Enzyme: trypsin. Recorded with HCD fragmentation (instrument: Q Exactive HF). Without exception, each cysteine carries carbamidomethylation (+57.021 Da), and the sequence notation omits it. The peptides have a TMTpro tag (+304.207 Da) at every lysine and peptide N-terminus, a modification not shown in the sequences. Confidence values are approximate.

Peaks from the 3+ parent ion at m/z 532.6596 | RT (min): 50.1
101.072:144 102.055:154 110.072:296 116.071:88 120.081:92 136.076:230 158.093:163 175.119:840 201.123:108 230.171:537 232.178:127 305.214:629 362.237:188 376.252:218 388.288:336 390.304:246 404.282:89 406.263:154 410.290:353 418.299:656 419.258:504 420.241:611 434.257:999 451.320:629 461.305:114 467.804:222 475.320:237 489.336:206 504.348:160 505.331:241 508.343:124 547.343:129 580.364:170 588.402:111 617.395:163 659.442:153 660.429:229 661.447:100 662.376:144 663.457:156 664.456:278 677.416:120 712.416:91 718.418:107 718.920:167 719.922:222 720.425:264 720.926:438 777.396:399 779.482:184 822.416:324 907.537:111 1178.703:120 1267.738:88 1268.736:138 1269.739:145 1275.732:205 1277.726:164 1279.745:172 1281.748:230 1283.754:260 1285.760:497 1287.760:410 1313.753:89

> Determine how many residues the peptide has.
8 residues.

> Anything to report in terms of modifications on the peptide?
No, there is none to report.

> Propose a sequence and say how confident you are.
IEDDLKVR
Reliability: 99%

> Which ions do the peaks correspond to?
* 175.119 = y1
* 410.290 = y4^2+
* 467.804 = y5^2+
* 418.299 = b1
* 547.343 = b2
* 777.396 = b4
* 158.093 = y1-NH3
* 390.304 = a1
* 102.055 = Imm-E
* 305.214 = tag ion

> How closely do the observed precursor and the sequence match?
Calculated m/z: 532.6586; error: +1.9 ppm.